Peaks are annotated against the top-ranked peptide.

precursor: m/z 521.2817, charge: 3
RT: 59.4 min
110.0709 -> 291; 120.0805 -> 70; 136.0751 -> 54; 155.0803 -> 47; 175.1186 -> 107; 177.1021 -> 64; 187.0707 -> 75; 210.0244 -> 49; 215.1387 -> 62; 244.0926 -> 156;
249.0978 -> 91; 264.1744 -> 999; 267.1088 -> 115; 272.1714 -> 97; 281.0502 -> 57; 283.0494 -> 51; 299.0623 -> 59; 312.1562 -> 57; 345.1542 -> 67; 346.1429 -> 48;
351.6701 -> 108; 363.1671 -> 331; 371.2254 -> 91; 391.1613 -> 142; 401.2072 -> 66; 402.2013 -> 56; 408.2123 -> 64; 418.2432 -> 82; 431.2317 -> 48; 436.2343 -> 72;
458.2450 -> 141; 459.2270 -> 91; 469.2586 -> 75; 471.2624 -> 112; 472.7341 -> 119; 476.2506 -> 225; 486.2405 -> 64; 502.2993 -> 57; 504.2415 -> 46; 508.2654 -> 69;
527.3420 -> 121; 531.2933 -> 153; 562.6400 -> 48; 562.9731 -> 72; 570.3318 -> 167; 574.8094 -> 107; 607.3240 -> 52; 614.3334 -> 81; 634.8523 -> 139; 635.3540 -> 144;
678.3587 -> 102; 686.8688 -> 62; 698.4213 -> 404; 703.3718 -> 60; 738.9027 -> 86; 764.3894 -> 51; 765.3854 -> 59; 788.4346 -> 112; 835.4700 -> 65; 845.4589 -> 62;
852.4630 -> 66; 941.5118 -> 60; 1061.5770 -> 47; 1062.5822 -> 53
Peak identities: y1 +R = 175.1186, y4 +LVD = 502.2993, y6 +PV = 698.4213, y7 +H = 835.4700, y7²⁺ = 418.2432, y9 +PE = 1061.5770, y9²⁺ = 531.2933, y10²⁺ +S = 574.8094, y12-NH3²⁺ = 686.8688, b2-H2O = 155.0803, b9-NH3²⁺ = 472.7341, immonium H = 110.0709, y9 iso1 = 1062.5822
Best candidate: ATQLSPEHPVLVDR
How sure: 0.90
Modifications: none | Chemical formula: C68H112N20O22 | Bond coverage: 6 of 13 | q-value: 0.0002 | Taxon: Mycobacterium tuberculosis | Residues whose order the peaks leave open: A1-L4, P6-E7, P9-V10, L11-D13
Probably mixed in: IEHQVAHEVVAEVDVRPR, charge 4, m/z 521.53; its peaks: y2 = 272.1714, y4 = 527.3420, b5 = 607.3240, b6 = 678.3587, y8 = 941.5118

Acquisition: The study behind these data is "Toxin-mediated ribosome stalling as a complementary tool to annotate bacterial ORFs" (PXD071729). Origin (species): Mycobacterium tuberculosis H37Rv. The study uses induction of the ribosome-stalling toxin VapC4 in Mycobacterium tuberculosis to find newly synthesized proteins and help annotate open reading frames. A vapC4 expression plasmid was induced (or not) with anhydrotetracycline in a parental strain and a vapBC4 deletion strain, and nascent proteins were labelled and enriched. The protein sample was treated with trypsin for digestion. The experiment used Orbitrap Eclipse as its mass spectrometer.